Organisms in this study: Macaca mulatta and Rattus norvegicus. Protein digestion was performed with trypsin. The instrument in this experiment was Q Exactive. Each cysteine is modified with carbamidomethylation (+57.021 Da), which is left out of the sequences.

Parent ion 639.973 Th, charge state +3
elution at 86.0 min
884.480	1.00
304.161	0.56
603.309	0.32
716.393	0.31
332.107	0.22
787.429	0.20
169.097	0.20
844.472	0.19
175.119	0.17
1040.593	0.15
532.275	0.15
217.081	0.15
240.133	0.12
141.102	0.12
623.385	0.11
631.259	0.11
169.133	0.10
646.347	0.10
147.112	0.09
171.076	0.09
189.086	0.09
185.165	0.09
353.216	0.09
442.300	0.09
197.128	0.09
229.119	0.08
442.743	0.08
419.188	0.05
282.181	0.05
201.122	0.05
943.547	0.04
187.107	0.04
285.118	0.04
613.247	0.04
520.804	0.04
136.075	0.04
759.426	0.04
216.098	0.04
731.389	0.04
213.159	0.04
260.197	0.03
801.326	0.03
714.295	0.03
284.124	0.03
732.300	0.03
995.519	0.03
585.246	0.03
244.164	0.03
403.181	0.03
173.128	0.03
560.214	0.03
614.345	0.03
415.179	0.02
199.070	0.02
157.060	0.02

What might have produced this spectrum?
TDDVEATSSQPALALDER [near certain]

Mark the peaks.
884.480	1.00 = y8
304.161	0.56 = y2
603.309	0.32 = y5
716.393	0.31 = y6
332.107	0.22 = b3
787.429	0.20 = y7
169.097	0.20 = int. PA
844.472	0.19 = unknown
175.119	0.17 = y1
1040.593	0.15 = unknown
532.275	0.15 = y4
217.081	0.15 = b2
240.133	0.12 = unknown
141.102	0.12 = int. PA-CO
623.385	0.11 = unknown
631.259	0.11 = b6
169.133	0.10 = unknown
646.347	0.10 = unknown
147.112	0.09 = unknown
171.076	0.09 = unknown
189.086	0.09 = a2
185.165	0.09 = unknown
353.216	0.09 = int. PALA
442.300	0.09 = unknown
197.128	0.09 = unknown
229.119	0.08 = int. VE
442.743	0.08 = y8 2+
419.188	0.05 = y3
282.181	0.05 = int. PAL
201.122	0.05 = int. VE-CO
943.547	0.04 = unknown
187.107	0.04 = unknown
285.118	0.04 = unknown
613.247	0.04 = b6-H2O
520.804	0.04 = unknown
136.075	0.04 = unknown
759.426	0.04 = unknown
216.098	0.04 = int. SQ
731.389	0.04 = unknown
213.159	0.04 = unknown
260.197	0.03 = unknown
801.326	0.03 = b8-H2O
714.295	0.03 = b7-H2O
284.124	0.03 = unknown
732.300	0.03 = b7
995.519	0.03 = y9-NH3
585.246	0.03 = unknown
244.164	0.03 = unknown
403.181	0.03 = unknown
173.128	0.03 = unknown
560.214	0.03 = b5
614.345	0.03 = unknown
415.179	0.02 = int. DVEA
199.070	0.02 = b2-H2O
157.060	0.02 = unknown

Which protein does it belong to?
Microtubule-associated protein 1B (EGK_16567, G7MU92, Macaca mulatta), residues 1478 to 1495; number of other genes with the same peptide: 1.

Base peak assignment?
m/z 884.480, ion y8, the last 8 residues (PALALDER), charge 1+.

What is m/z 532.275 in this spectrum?
The peak at m/z 532.275 is the ion y4, which here means the last 4 residues (LDER), charge 1+.

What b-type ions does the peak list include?
b2, b3, b5, b6 and b7.